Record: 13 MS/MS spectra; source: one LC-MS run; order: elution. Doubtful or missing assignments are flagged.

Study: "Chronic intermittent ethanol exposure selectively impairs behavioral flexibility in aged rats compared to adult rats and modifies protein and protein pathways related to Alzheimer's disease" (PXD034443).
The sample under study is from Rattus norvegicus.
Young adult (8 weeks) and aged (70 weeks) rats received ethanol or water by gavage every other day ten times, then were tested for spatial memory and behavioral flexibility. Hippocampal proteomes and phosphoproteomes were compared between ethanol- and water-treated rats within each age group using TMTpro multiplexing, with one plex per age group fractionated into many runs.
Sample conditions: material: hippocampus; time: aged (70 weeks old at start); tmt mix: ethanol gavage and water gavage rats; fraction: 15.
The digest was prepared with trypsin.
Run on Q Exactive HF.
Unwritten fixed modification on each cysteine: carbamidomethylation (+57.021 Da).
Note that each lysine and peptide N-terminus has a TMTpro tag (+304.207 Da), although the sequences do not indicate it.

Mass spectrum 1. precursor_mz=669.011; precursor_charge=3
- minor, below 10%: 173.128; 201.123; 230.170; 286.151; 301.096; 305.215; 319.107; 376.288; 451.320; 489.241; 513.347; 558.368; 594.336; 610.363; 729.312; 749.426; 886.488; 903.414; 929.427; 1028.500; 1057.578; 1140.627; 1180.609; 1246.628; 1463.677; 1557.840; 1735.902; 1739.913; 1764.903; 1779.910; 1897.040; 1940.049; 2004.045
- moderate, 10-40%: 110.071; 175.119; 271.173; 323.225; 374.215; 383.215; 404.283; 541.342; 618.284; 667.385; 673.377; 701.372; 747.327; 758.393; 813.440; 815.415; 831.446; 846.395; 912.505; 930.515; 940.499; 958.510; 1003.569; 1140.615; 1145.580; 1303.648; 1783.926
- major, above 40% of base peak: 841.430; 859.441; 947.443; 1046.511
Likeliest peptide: VHCGTVVTVEEDAQR selected as M+1
Estimated probability: 99%
Close rivals: none
Share of listed intensity explained: 79%
Backbone bonds with an ion: 13 of 14
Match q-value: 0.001
Fragment matches:
y1 +R: 175.119
y3 +AQ: 374.215
y4 +D: 489.241
y5 +E: 618.284
y6 +E: 747.327
y7 +V: 846.395
y8 +T: 947.443
y9 +V: 1046.511
y10 +V: 1145.580
y11 +T: 1246.628
y12 +G: 1303.648
y13 +C: 1463.677
b1 +V: 404.283
b2 +H: 541.342
b2++: 271.173
b3 +C: 701.372
b4 +G: 758.393
b5 +T: 859.441
b6 +V: 958.510
b7 +V: 1057.578
y2-NH3: 286.151
y6-H2O: 729.312
y8-H2O: 929.427
y9-H2O: 1028.500
b5-H2O: 841.430
b6-H2O: 940.499
b8-H2O: 1140.615
a1: 376.288
a2: 513.347
a3: 673.377
a5: 831.446
a6: 930.515
int(TV-CO): 173.128
int(TV): 201.123
int(CGT-H2O): 301.096
int(CGT): 319.107
imm H: 110.071
whole tag: 305.215

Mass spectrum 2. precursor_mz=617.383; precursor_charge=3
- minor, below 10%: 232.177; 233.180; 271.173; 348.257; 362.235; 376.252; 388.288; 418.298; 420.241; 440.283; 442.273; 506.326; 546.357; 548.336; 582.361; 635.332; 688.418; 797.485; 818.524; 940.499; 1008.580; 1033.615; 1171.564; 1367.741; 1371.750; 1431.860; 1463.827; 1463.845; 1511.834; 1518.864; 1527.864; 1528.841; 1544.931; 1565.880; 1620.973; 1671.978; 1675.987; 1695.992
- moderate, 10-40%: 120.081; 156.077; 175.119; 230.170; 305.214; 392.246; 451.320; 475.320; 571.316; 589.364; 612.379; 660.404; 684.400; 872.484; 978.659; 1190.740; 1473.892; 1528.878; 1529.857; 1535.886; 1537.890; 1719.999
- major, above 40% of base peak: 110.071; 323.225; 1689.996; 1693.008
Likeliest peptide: AVAKPDLTSALR
Estimated probability: 99%
Close rivals: none
Share of listed intensity explained: 22%
Backbone bonds with an ion: 6 of 11
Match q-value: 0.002
Fragment matches:
y1 +R: 175.119
y6: 660.404
y8 +PD: 872.484
y10++ +AK: 688.418
b1 +A: 376.252
b2 +V: 475.320
b3 +A: 546.357
b4 +K: 978.659
b6 +PD: 1190.740
y2-NH3: 271.173
b9-H2O: 1473.892
b10-H2O: 1544.931
a1: 348.257
whole tag: 305.214

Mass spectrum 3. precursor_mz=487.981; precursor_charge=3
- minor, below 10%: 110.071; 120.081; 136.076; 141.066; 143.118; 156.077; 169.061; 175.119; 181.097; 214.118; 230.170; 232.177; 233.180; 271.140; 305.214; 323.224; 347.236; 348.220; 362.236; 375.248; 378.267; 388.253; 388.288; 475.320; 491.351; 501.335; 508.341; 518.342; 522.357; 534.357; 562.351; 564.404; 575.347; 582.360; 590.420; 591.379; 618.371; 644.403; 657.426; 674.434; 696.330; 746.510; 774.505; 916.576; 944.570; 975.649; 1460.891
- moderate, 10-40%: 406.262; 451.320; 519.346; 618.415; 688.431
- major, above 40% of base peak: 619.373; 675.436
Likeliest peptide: TIVGVPT[Dehydrated]GK
Estimated probability: 90%
Close rivals: none
Share of listed intensity explained: 57%
Backbone bonds with an ion: 8 of 8
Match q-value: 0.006
Fragment matches:
y1 +K: 451.320
y2 +G: 508.341
y3 +T[Dehydrated]: 591.379
y4 +P: 688.431
b1 +T: 406.262
b2 +I: 519.346
b3 +V: 618.415
b4 +G: 675.436
b5 +V: 774.505
b2-H2O: 501.335
b4-H2O: 657.426
a1: 378.267
a2: 491.351
a3: 590.420
a5: 746.510
int(T[Dehydrated]G): 141.066
int(PT[Dehydrated]): 181.097
whole tag: 305.214

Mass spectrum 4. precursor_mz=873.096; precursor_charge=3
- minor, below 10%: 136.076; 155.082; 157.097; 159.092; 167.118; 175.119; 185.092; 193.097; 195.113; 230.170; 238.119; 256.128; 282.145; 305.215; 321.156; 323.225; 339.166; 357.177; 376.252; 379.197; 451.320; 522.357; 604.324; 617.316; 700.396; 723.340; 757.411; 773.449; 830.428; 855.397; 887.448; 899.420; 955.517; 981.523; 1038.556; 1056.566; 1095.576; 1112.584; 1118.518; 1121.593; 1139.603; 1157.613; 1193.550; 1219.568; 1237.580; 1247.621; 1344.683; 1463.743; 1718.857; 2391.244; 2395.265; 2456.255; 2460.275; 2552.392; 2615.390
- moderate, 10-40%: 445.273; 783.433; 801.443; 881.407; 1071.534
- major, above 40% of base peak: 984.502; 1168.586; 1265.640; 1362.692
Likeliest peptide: AS[Phospho]PTGTPGTTPPPSPGGGVGGAAWR
Estimated probability: 99%
Close rivals: none
Share of listed intensity explained: 81%
Backbone bonds with an ion: 12 of 24
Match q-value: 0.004
Fragment matches:
y1 +R: 175.119
y6: 617.316
y9 +GGV: 830.428
y10 +G: 887.448
y11 +P: 984.502
y12 +S: 1071.534
y13 +P: 1168.586
y14 +P: 1265.640
y15 +P: 1362.692
y16 +T: 1463.743
y19 +PGT: 1718.857
b1 +A: 376.252
b6: 899.420
y14-H2O: 1247.621
y15-H2O: 1344.683
b2-H3PO4: 445.273
b4-H2O: 723.340
b5-H3PO4: 700.396
b6-H3PO4: 801.443
b6-H2O: 881.407
b8-H3PO4: 955.517
b9-H3PO4: 1056.566
b10-H3PO4: 1157.613
b10-H2O: 1237.580
int(PG): 155.082
int(GV): 157.097
int(PP-CO): 167.118
int(PS): 185.092
int(PP): 195.113
int(PTG-H2O): 238.119
int(PTG): 256.128
int(PPS): 282.145
int(PSPG): 339.166
int(PTGT): 357.177
int(PPPS): 379.197
imm W: 159.092
whole tag: 305.215

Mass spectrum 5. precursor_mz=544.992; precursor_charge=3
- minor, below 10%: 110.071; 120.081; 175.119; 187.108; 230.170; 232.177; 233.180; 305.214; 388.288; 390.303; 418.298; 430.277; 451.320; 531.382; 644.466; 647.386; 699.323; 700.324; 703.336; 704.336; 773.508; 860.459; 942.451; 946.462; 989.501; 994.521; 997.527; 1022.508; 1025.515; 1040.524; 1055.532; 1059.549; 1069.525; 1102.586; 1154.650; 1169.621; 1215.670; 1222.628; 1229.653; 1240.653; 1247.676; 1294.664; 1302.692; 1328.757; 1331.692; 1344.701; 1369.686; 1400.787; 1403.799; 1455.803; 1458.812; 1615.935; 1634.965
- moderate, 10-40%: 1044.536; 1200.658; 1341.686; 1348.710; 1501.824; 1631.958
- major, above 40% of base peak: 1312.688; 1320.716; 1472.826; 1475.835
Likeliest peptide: unidentified

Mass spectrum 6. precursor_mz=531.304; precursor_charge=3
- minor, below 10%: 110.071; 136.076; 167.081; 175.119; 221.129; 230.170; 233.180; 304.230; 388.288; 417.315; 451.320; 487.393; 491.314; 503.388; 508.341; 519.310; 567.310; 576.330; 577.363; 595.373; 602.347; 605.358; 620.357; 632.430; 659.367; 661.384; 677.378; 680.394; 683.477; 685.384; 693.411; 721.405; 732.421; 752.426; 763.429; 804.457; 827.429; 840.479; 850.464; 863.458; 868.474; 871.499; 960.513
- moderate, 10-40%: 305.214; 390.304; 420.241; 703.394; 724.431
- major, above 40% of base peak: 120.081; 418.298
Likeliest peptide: DVTTFFS[Dehydrated]GK
Estimated probability: 80%
Close rivals: none
Fragment matches:
y1 +K: 451.320
y2 +G: 508.341
y3 +S[Dehydrated]: 577.363
y4 +F: 724.431
y5 +F: 871.499
b1 +D: 420.241
b2 +V: 519.310
b3 +T: 620.357
b4 +T: 721.405
b5 +F: 868.474
b3-H2O: 602.347
b4-H2O: 703.394
b5-H2O: 850.464
a2: 491.314
a4: 693.411
a5: 840.479
imm F: 120.081
whole tag: 305.214

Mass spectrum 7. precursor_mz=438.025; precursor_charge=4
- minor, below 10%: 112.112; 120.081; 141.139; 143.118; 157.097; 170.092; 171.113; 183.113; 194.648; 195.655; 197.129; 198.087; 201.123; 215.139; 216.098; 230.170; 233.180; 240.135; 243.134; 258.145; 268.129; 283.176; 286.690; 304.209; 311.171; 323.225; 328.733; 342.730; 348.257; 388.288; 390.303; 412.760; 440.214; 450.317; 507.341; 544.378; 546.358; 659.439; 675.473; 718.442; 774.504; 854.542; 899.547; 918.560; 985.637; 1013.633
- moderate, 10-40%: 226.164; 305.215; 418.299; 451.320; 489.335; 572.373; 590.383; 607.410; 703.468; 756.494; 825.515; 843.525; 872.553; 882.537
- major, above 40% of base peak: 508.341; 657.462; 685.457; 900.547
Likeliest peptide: IAT[Dehydrated]LASGLEVGK
Estimated probability: 45%
Close rivals: IATLAS[Dehydrated]GLEVGK (prob. 40%)
The peaks do not settle the modification site.
Fragment matches (best match):
y1 +K: 451.320
y1++: 226.164
y2 +G: 508.341
y3 +V: 607.410
y3++: 304.209
b1 +I: 418.299
b2 +A: 489.335
b3 +T[Dehydrated]: 572.373
b4 +L: 685.457
b5 +A: 756.494
b6 +S: 843.525
b7 +G: 900.547
b8 +L: 1013.633
y3-NH3: 590.383
y4-H2O: 718.442
b6-H2O: 825.515
b7-H2O: 882.537
a1: 390.303
a3: 544.378
a4: 657.462
a7: 872.553
a8: 985.637
int(GL-CO): 143.118
int(VG): 157.097
int(GL): 171.113
int(T[Dehydrated]L): 197.129
int(ASG-H2O): 198.087
int(LE-CO): 215.139
int(ASG): 216.098
int(SGL-H2O): 240.135
int(LE): 243.134
int(SGL): 258.145
whole tag: 305.215

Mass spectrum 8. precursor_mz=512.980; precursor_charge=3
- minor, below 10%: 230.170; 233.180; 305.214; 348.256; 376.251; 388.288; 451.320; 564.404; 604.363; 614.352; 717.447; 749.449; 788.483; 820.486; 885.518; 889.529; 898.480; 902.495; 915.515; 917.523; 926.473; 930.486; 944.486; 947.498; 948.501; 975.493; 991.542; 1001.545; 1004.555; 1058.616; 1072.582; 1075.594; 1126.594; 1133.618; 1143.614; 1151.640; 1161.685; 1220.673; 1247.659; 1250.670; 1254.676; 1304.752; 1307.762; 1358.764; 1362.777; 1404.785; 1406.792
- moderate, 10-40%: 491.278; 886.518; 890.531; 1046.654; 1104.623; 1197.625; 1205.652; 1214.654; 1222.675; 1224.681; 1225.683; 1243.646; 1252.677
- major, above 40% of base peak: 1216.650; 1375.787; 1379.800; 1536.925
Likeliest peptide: no confident match

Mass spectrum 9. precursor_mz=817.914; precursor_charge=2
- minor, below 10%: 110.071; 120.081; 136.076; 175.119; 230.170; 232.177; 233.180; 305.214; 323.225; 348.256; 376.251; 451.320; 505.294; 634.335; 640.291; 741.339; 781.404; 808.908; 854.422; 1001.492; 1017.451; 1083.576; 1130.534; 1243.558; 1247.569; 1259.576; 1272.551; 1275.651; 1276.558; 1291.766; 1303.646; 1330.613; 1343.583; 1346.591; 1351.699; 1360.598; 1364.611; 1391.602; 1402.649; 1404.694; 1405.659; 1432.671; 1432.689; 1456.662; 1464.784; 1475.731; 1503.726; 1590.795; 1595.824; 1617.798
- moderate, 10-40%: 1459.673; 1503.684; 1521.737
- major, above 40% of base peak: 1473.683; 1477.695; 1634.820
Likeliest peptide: AEEFLTASQEAL with a sodium ion in place of a proton (+21.982 Da) (unlocalised)
Estimated probability: 40%
Close rivals: none
Fragment matches:
y6: 640.291
y7 +T: 741.339
y8 +L: 854.422
y9 +F: 1001.492
y10 +E: 1130.534
y11 +E: 1259.576
b1 +A: 376.251
b2 +E: 505.294
b3 +E: 634.335
b4 +F: 781.404
b10: 1432.689
b11 +A: 1503.726
a1: 348.256
a10: 1404.694
a11: 1475.731
prec-H2O++: 808.908
prec: 1634.820
imm F: 120.081
whole tag: 305.214

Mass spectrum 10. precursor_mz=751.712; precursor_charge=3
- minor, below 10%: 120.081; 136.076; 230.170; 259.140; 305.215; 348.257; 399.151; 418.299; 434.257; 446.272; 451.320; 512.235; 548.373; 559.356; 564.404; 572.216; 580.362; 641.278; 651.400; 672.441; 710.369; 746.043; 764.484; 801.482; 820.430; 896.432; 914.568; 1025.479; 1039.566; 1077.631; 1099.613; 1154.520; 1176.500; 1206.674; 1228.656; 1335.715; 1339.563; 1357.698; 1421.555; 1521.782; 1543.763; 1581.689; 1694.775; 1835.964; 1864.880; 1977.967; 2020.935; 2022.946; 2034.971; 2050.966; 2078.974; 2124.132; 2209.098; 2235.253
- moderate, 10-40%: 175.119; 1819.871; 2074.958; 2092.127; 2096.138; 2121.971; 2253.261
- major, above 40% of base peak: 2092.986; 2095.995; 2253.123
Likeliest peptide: EFEGEEEYLEILGITR with a sodium ion in place of a proton (+21.982 Da) (unlocalised)
Estimated probability: 90%
Close rivals: none
Fragment matches:
y1 +R: 175.119
y4 +GIT: 446.272
y5 +L: 559.356
y6 +I: 672.441
y7 +E: 801.482
y8 +L: 914.568
y9 +Y: 1077.631
y10 +E[Cation:Na]: 1228.656
y11 +E: 1357.698
y13 +GE: 1543.763
y15 +FE: 1819.871
b1 +E: 434.257
b3 +FE: 710.369
b5 +GE: 896.432
b6 +E: 1025.479
b7 +E[Cation:Na]: 1176.500
b8 +Y: 1339.563
b10 +LE: 1581.689
b11 +I: 1694.775
b13 +LG: 1864.880
b14 +I: 1977.967
y2-NH3: 259.140
prec-NH3+++: 746.043
prec: 2253.123
imm F: 120.081
imm Y: 136.076
whole tag: 305.215

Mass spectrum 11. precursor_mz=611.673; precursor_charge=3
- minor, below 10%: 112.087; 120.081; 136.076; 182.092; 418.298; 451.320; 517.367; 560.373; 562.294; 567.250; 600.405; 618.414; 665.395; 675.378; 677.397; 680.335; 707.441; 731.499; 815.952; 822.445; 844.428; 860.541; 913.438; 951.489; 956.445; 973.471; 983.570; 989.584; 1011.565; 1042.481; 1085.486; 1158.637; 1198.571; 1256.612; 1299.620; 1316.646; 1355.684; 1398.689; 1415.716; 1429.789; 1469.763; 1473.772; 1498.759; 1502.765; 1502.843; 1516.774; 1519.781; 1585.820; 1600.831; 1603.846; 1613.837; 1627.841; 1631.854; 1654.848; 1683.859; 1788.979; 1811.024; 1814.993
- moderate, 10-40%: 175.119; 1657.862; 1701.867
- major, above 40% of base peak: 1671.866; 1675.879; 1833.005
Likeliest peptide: LVTLEEFLASTQR, carrying a sodium ion in place of a proton (+21.982 Da) at an undetermined site
Estimated probability: 40%
Close rivals: none
Fragment matches:
y1 +R: 175.119
y5: 562.294
y6 +L: 675.378
y7 +F: 822.445
y8 +E[Cation:Na]: 973.471
y11 +TLE: 1316.646
y12 +V: 1415.716
b1 +L: 418.298
b2 +V: 517.367
b3 +T: 618.414
b4 +L: 731.499
b5 +E: 860.541
b6 +E[Cation:Na]: 1011.565
b7 +F: 1158.637
b10 +LAS: 1429.789
y8-NH3: 956.445
y9-NH3: 1085.486
y10-NH3: 1198.571
y11-NH3: 1299.620
y12-NH3: 1398.689
b3-H2O: 600.405
a6: 983.570
prec: 1833.005
imm R-NH3: 112.087
imm F: 120.081

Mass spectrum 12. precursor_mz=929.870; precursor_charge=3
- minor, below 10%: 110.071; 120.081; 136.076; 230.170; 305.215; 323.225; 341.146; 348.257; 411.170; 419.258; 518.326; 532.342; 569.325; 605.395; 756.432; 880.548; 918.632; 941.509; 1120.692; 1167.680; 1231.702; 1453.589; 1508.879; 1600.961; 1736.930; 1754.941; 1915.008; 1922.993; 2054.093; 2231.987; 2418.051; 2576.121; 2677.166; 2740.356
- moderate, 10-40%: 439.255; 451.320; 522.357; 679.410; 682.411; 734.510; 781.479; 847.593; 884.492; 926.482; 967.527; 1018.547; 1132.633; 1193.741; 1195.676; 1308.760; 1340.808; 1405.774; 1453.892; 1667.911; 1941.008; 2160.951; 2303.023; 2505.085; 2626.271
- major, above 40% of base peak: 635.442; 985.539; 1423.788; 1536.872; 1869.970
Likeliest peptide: NVHTQTPLLDLMSDALVLAK
Estimated probability: 99%
Close rivals: none
Share of listed intensity explained: 66%
Backbone bonds with an ion: 17 of 19
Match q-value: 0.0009
Fragment matches:
y1 +K: 451.320
y2 +A: 522.357
y3 +L: 635.442
y4 +V: 734.510
y5 +L: 847.593
y6 +A: 918.632
y8 +SD: 1120.692
b1 +N: 419.258
b2 +V: 518.326
b4 +HT: 756.432
b5 +Q: 884.492
b6 +T: 985.539
b8 +PL: 1195.676
b9 +L: 1308.760
b10 +D: 1423.788
b11 +L: 1536.872
b12 +M: 1667.911
b13 +S: 1754.941
b14 +D: 1869.970
b15 +A: 1941.008
b16 +L: 2054.093
b6-H2O: 967.527
b10-H2O: 1405.774
b13-H2O: 1736.930
b14-H2O++: 926.482
b15-H2O: 1922.993
b16-H2O++: 1018.547
a8: 1167.680
a11: 1508.879
int(PLLD): 439.255
imm H: 110.071
whole tag: 305.215

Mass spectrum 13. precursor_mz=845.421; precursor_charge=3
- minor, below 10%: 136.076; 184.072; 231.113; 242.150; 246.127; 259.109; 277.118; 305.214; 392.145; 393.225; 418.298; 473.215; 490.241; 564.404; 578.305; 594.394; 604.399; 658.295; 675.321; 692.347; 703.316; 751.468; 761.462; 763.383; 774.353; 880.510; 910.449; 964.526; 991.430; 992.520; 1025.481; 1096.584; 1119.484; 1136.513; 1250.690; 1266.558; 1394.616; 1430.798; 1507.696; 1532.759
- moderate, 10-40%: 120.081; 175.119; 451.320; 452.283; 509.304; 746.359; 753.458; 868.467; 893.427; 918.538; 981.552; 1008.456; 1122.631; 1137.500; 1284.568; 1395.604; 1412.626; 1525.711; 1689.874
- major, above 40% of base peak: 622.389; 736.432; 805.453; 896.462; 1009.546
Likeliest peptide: none found